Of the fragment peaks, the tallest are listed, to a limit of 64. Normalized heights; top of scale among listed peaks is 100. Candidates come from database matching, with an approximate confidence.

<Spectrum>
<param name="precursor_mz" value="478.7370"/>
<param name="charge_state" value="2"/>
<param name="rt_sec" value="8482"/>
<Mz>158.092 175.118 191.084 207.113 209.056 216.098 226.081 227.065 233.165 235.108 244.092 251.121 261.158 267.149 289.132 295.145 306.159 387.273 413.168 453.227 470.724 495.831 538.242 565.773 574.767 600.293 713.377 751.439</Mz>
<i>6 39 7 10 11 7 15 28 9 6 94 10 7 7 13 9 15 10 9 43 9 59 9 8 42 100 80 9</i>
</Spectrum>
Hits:
1. DQLFFMR, very high
Mods: none
Precursor error: +0.9 ppm
Backbone bonds with an ion: 5 of 6
Organism: Pseudomonas aeruginosa
Observed mass: 955.459 Da
Residues the ladder does not order: D1-Q2
Matched peaks: 175.118 y1 | 306.159 y2 | 453.227 y3 | 600.293 y4 | 713.377 y5 | 244.092 b2 | 158.092 y1-17 | 289.132 y2-17 | 226.081 b2-18 | 227.065 b2-17 | 216.098 a2 | 233.165 int. LF-28 | 261.158 int. LF | 267.149 int. FF-28 | 295.145 int. FF

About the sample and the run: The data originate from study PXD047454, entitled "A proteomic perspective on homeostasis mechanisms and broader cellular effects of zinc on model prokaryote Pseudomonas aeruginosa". Sample organism: Pseudomonas aeruginosa PAO1. Cell pellets lysed in HEPES/SDS, benzonase, DTT/iodoacetamide, magnetic bead (SP3-like) clean-up, trypsin digestion; C18 nanoLC 240-min gradient on Q Exactive, DDA top10 and DIA 24 m/z windows. Conditions of this sample: material: cells; medium: M9 minimal medium; time: 16 h (mid-log phase). Proteins were digested with trypsin. Tandem mass spectra were obtained on Q Exactive.